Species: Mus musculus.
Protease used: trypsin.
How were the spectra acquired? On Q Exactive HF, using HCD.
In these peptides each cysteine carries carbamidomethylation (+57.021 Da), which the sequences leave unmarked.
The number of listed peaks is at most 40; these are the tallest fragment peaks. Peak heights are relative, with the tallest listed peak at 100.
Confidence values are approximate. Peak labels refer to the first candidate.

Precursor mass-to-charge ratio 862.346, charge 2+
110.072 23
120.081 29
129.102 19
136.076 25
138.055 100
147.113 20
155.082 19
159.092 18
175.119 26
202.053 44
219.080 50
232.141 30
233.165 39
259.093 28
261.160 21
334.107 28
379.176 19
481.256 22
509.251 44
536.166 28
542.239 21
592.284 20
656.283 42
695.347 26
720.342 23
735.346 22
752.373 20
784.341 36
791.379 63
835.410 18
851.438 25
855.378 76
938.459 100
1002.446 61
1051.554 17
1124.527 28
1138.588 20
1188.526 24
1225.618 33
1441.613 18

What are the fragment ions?
175.119: y1 +R
232.141: y2 +G
379.176: y3 +M[Oxidation]
542.239: y4 +Y
656.283: y5 +N
784.341: y6 +Q
855.378: y7 +A
1002.446: y8 +F
1188.526: y9 +W
219.080: b2 +AM[Oxidation]
334.107: b3 +D
536.166: b5 +SD
592.284: y5-CH4SO
720.342: y6-CH4SO
791.379: y7-CH4SO
1124.527: y9-CH4SO
1441.613: y12-CH4SO
155.082: b2-CH4SO
120.081: imm. F
136.076: imm. Y
159.092: imm. W

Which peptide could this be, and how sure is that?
{"AM[Oxidation]DSDWFAQNYM[Oxidation]GR": "secure"}

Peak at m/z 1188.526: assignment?
The ion y9 gives the peak at m/z 1188.526; it corresponds to the last 9 residues (WFAQNYMGR), charge 1+.

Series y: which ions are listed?
y1, y2, y3, y4, y5, y6, y7, y8 and y9.